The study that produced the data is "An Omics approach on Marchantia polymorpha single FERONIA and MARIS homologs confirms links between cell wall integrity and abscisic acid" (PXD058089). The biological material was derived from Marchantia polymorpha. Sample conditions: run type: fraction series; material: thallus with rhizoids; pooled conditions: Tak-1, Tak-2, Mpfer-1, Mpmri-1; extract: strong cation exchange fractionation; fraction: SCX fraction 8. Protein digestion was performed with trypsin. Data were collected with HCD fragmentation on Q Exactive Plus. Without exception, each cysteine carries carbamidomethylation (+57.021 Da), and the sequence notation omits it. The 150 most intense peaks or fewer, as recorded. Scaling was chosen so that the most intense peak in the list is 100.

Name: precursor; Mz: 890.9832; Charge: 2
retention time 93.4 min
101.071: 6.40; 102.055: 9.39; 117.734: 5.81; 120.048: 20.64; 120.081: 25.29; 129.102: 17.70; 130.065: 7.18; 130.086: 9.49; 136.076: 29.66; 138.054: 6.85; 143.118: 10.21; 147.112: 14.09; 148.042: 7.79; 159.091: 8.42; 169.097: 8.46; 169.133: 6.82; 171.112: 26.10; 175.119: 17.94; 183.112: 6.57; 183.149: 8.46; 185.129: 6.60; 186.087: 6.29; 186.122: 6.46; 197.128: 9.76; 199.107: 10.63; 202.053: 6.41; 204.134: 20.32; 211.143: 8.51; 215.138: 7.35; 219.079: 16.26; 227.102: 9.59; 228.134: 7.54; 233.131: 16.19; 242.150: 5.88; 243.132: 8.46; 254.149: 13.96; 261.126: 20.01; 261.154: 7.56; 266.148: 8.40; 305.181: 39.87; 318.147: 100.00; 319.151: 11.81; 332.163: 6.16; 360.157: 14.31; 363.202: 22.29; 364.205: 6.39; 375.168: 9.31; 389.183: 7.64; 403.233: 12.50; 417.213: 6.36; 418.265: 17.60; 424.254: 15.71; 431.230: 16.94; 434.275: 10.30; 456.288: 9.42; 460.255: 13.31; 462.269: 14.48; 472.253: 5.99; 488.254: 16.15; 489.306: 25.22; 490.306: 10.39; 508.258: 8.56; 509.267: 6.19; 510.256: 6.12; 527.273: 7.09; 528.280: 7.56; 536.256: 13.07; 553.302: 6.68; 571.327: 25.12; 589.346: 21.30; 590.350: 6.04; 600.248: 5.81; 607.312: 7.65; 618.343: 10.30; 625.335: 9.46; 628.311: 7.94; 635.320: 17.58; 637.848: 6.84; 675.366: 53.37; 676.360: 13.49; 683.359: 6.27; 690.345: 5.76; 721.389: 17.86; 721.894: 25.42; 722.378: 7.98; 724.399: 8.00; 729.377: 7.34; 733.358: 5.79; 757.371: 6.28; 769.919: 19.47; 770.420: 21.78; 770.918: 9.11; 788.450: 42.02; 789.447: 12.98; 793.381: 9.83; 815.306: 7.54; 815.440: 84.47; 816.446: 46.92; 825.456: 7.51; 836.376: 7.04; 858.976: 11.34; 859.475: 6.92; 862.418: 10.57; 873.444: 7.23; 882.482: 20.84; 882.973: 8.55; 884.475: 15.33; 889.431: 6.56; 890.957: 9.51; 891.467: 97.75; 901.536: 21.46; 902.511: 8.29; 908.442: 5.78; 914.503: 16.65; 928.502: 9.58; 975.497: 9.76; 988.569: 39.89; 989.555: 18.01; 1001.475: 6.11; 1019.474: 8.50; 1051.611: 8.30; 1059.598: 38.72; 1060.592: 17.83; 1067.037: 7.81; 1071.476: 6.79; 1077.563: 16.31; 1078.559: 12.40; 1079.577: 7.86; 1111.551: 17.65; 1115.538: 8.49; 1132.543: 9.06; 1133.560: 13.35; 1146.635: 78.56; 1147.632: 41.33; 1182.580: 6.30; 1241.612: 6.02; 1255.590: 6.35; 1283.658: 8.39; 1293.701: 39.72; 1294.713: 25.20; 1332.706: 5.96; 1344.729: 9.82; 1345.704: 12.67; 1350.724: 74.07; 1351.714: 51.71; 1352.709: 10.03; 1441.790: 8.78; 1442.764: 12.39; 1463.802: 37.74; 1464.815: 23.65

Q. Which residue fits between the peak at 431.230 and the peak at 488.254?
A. Subtraction gives 57.024, which matches the residue mass of glycine (G) (57.021).

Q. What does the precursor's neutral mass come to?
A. 1779.952 Da, which is the difference m/z − 1.00728 multiplied by 2.

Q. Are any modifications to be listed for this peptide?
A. Yes, the peptide carries oxidation on M3.

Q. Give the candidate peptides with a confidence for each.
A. VAM[+15.9949]LGFSASILGEALTGK
Conf.: almost certain, 99%

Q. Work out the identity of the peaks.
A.
m/z 102.055: immonium E
m/z 120.081: immonium F
m/z 129.102: y1-18
m/z 130.086: y1-17
m/z 143.118: a2
m/z 147.112: y1
m/z 171.112: b2
m/z 185.129: int. AL
m/z 186.122: y2-18
m/z 197.128: int. LT-18
m/z 204.134: y2
m/z 215.138: int. LT
m/z 219.079: int. AM[+15.9949]
m/z 233.131: int. M[+15.9949]L-28
m/z 254.149: b3-64
m/z 261.126: int. M[+15.9949]L
m/z 305.181: y3
m/z 318.147: b3
m/z 319.151: b3 13C
m/z 332.163: int. AM[+15.9949]L
m/z 389.183: int. AM[+15.9949]LG
m/z 418.265: y4
m/z 424.254: b5-64
m/z 431.230: b4
m/z 460.255: a5
m/z 488.254: b5
m/z 489.306: y5
m/z 490.306: y5 13C
m/z 618.343: y6
m/z 635.320: b6
m/z 675.366: y7
m/z 788.450: y8
m/z 789.447: y8 13C
m/z 793.381: b8
m/z 858.976: precursor-64^2
m/z 859.475: precursor-64^2 13C
m/z 862.418: b9-18
m/z 901.536: y9
m/z 975.497: b10-18
m/z 988.569: y10
m/z 1059.598: y11
m/z 1060.592: y11 13C
m/z 1146.635: y12
m/z 1147.632: y12 13C
m/z 1293.701: y13
m/z 1294.713: y13 13C
m/z 1332.706: y14-18
m/z 1350.724: y14
m/z 1463.802: y15
m/z 1464.815: y15 13C

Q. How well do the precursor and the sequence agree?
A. With a calculated m/z of 890.9793, the error comes to +4.4 ppm.